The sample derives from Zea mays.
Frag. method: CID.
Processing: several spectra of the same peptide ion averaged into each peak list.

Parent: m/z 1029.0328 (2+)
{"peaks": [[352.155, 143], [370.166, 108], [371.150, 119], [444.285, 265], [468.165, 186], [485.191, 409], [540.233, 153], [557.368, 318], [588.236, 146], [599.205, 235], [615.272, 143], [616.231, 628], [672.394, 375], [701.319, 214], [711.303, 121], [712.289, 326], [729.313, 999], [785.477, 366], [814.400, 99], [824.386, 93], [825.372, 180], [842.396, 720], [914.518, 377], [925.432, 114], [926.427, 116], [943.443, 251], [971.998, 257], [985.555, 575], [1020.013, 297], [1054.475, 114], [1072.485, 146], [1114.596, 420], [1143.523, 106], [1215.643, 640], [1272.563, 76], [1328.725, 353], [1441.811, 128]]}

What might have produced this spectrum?
  NPSADMLLTEAELDLGLVR	0.99

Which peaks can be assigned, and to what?
444.285 [y4], 557.368 [y5], 672.394 [y6], 785.477 [y7], 914.518 [y8], 985.555 [y9], 1114.596 [y10], 1215.643 [y11], 1328.725 [y12], 1441.811 [y13], 971.998 [y18++], 370.166 [b4], 485.191 [b5], 616.231 [b6], 729.313 [b7], 842.396 [b8], 943.443 [b9], 1072.485 [b10], 1143.523 [b11], 1272.563 [b12], 352.155 [b4-H2O], 468.165 [b5-NH3], 599.205 [b6-NH3], 711.303 [b7-H2O], 712.289 [b7-NH3], 824.386 [b8-H2O], 825.372 [b8-NH3], 925.432 [b9-H2O], 1054.475 [b10-H2O], 588.236 [a6], 701.319 [a7], 814.400 [a8], 1020.013 [precursor-H2O++], 371.150 [internal PSAD], 615.272 [internal PSADML], 926.427 [b9-H2O 13C]

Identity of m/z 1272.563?
The peak at m/z 1272.563 comes from b12, that is, the first 12 residues (NPSADMLLTEAE), charge 1+.

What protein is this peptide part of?
Fructokinase-2 (FRK2, Q6XZ78), residues 123 to 141.

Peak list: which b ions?
b4, b5, b6, b7, b8, b9, b10, b11 and b12.

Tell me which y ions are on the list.
y4, y5, y6, y7, y8, y9, y10, y11, y12, y13 and y18.